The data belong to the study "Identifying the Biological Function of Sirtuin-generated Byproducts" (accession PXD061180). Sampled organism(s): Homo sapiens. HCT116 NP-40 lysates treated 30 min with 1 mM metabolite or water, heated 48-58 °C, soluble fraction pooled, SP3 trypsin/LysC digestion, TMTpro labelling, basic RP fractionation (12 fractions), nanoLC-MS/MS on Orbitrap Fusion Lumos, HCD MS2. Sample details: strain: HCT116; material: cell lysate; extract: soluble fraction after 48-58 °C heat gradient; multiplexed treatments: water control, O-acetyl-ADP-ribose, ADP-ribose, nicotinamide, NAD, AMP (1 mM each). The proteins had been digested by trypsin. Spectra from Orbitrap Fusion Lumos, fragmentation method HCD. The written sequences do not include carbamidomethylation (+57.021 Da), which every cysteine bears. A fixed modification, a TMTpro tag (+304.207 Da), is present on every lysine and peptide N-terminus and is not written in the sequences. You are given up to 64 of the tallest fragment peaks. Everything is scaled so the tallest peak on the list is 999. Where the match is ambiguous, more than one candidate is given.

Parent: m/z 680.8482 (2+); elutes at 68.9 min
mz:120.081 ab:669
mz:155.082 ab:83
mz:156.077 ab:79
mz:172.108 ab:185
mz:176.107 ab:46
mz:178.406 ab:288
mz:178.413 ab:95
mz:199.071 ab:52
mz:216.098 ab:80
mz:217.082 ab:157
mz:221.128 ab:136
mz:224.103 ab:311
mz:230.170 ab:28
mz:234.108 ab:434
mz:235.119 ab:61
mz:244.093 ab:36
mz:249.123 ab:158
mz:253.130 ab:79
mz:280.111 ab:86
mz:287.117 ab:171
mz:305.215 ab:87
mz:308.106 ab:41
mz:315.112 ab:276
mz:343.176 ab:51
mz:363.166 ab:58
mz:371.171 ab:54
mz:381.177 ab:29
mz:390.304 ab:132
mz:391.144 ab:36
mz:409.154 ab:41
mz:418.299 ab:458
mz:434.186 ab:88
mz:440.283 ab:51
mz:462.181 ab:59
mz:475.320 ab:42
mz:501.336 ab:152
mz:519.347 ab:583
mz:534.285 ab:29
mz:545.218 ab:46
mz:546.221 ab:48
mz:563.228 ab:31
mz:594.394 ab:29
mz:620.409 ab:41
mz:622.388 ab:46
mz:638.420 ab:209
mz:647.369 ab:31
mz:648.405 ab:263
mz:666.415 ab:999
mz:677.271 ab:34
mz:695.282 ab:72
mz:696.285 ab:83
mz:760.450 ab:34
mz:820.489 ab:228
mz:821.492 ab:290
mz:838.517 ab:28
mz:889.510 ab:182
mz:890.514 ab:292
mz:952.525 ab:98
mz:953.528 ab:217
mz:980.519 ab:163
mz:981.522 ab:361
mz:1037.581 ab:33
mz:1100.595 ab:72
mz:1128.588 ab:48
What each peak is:
b3	666.415
immonium F	120.081
b2	519.347
b1	418.299
y2	234.108
internal PGC	315.112
b3-H2O	648.405
b5	820.489
a3	638.420
b6	980.519
internal TF	249.123
y2-NH3	217.082
b2-H2O	501.336
internal TF-CO	221.128
a1	390.304
a6	952.525
whole tag	305.215
internal CF-CO	280.111
internal PG	155.082
y2-H2O	216.098
y6	695.282
internal FPGC	462.181
y3-H2O	363.166
internal CF	308.106
internal CFT	409.154
internal CFT-H2O	391.144
y6-H2O	677.271
internal PGCFT	563.228
y3	381.177
Candidate: ITFPGCFTN (near certain)
Mods: only the fixed ones | Explained intensity: 62% | Cleavages seen: 6 of 8 | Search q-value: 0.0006 | Source protein: Isopentenyl-diphosphate Delta-isomerase 1 (IDI1, Q13907) | Peptide ends: one end was not made by the enzyme